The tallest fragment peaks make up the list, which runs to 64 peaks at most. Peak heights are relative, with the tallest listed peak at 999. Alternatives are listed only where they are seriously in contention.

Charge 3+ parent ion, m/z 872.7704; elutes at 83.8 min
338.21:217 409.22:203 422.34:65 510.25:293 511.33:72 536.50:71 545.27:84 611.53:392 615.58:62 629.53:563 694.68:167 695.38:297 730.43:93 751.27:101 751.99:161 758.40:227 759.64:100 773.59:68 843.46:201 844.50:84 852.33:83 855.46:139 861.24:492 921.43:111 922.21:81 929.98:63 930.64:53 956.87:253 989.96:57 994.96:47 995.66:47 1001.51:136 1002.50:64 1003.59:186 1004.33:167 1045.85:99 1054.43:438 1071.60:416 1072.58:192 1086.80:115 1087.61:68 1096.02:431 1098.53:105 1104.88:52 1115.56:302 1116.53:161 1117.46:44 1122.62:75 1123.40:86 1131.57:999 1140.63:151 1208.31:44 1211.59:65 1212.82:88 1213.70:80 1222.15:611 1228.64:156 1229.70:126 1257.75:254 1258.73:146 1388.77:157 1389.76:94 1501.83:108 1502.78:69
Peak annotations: 338.21 y2, 409.22 y3, 422.34 b6 2+, 510.25 y4, 511.33 y4 iso1, 536.50 b8 2+, 545.27 b3, 611.53 y5, 629.53 b9 2+, 730.43 b5, 758.40 y6, 773.59 y12 2+, 843.46 b6, 844.50 b6 iso1, 855.46 y7-H2O, 929.98 b14 2+, 1001.51 y8, 1002.50 y8 iso1, 1003.59 b15 2+, 1054.43 b16 2+, 1071.60 b8, 1072.58 b8 iso1, 1096.02 b17-H2O 2+ or b17-NH3 2+, 1098.53 y9-NH3, 1104.88 b17 2+, 1115.56 y9, 1116.53 y9 iso1, 1211.59 y10-NH3, 1212.82 b19-H2O 2+, 1228.64 y10, 1229.70 y10 iso1, 1257.75 b9, 1258.73 b9 iso1, 1388.77 b10, 1389.76 b10 iso1, 1501.83 b11, 1502.78 b11 iso1
Top hit: (+229.16)-SDIANILDWMLNQDFTTAYR (confidence 0.99)
Modifications: a TMT 6/10/11-plex tag on the N-terminus
Theoretical neutral mass: 2615.2893 Da
Bonds covered: 13 of 19
From protein: Replication factor C subunit 5 (RFC5, P40937)
Protein positions: 245-264
Taxon: Homo sapiens
Order not shown by the fragments: S1-I3, A4-N5, L7-D8, Q13-D14, Y19-R20

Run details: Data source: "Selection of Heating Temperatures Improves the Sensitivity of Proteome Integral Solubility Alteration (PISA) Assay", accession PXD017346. Sample source (organism): Homo sapiens. Lysates reduced (TCEP), alkylated (iodoacetamide), SP3 on-bead Lys-C/trypsin digestion, TMT labelling, pooling, high-pH reversed-phase fractionation into 24 fractions; LC-MS/MS with FAIMS on Orbitrap Fusion. Proteins were digested with trypsin. Acquired on Orbitrap Fusion with CID. MS2 resolution: low (0.5 m/z tolerance).